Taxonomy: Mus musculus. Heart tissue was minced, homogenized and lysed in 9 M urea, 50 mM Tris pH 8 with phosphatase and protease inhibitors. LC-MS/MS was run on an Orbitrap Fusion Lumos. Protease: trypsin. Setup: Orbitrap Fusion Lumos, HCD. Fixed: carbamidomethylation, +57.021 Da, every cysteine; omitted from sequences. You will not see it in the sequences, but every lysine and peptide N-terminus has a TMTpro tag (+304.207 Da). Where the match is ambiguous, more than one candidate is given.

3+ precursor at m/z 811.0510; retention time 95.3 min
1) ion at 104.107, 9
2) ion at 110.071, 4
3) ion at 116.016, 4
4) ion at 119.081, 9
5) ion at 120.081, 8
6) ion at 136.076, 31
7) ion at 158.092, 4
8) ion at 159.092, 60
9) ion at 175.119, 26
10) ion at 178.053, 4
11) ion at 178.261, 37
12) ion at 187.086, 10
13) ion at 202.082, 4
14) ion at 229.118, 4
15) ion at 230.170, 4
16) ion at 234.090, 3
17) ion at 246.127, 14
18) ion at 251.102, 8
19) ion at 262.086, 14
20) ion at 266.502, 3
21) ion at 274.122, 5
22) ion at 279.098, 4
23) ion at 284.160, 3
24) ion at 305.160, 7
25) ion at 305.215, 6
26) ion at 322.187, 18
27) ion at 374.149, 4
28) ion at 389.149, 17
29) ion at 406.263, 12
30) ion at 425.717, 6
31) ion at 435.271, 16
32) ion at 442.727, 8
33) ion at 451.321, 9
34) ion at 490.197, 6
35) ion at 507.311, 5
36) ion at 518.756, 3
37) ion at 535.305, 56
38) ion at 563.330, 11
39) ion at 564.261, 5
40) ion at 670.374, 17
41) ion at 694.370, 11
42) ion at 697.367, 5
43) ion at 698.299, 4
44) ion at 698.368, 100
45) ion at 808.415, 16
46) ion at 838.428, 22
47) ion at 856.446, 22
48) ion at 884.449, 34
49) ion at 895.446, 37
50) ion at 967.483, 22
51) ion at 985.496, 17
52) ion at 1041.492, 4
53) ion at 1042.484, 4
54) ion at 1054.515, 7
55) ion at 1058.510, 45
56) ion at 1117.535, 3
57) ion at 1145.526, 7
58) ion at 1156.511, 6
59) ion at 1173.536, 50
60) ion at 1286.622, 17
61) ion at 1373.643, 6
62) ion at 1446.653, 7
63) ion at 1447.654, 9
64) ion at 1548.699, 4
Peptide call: TEYWTCLDYSNMQLFR, probability 0.99
PTMs: only the fixed ones
Theoretical neutral mass: 2430.1309 Da
Mass error: +0.1 ppm
Taxon: Mus musculus
Specificity: one end was not made by the enzyme
Ions assigned: 120.081 [imm F], 136.076 [imm Y], 158.092 [y1-NH3], 159.092 [imm W], 175.119 [y1], 202.082 [internal-SN], 229.118 [internal-LD], 234.090 [internal-TC-CO], 246.127 [internal-CL-CO], 251.102 [internal-YS], 262.086 [internal-TC], 274.122 [internal-CL], 279.098 [internal-DY], 305.160 [y2-NH3], 305.215 [intact tag], 322.187 [y2], 374.149 [internal-NMQ], 389.149 [internal-CLD], 406.263 [b1], 435.271 [y3], 490.197 [internal-TCLD], 507.311 [a2], 535.305 [b2], 563.330 [y4], 670.374 [a3], 694.370 [y5], 698.368 [b3], 808.415 [y6], 884.449 [b4], 895.446 [y7], 967.483 [b5-H2O], 985.496 [b5], 1041.492 [y8-NH3], 1058.510 [y8], 1117.535 [a6], 1145.526 [b6], 1156.511 [y9-NH3], 1173.536 [y9], 1286.622 [y10], 1373.643 [b8], 1446.653 [y11], 1447.654 [y11 13C]